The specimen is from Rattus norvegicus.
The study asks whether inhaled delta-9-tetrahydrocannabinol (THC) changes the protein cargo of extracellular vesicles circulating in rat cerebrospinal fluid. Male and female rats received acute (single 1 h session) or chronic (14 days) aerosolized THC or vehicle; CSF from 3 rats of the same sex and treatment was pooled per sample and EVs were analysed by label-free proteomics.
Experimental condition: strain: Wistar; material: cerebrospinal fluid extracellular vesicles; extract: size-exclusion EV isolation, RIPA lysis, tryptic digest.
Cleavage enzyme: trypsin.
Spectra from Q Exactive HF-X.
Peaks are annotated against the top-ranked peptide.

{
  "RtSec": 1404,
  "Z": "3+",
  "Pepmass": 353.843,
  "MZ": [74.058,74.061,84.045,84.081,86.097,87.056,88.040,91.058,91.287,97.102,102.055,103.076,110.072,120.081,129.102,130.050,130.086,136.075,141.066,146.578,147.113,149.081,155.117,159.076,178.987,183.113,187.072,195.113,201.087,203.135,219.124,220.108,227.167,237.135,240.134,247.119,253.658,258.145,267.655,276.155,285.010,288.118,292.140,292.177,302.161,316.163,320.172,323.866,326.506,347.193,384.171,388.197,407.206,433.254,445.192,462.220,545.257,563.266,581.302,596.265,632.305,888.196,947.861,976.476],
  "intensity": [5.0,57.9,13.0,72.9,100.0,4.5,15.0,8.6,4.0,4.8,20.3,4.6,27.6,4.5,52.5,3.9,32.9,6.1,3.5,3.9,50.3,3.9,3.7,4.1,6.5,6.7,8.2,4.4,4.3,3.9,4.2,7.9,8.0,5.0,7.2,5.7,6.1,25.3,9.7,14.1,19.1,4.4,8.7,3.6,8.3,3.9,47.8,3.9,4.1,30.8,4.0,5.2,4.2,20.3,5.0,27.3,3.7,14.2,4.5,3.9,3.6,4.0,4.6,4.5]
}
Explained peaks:
- 74.061: y1^2
- 84.045: E-H2O immonium
- 84.081: K-NH3 immonium
- 86.097: L/I immonium
- 88.040: D immonium
- 102.055: E immonium
- 110.072: H immonium
- 129.102: y1-H2O
- 130.086: y1-NH3
- 147.113: y1
- 159.076: int(DA-CO)
- 183.113: b2-CH4SO
- 187.072: int(DA)
- 201.087: int(AE)
- 237.135: int(VH)
- 258.145: y2-H2O
- 276.155: y2
- 288.118: int(TDA)
- 320.172: b3-CH4SO
- 347.193: y3
- 384.171: b3
- 407.206: y7^2
- 433.254: b4-CH4SO
- 445.192: y4-NH3
- 462.220: y4
- 545.257: y5-H2O
- 563.266: y5
Likeliest peptide: M[Oxidation]VHLTDAEK (firm, 99%)
PTMs: oxidation on M1
Theoretical neutral mass: 1058.5066 Da
Residues whose order the peaks leave open: M1-V2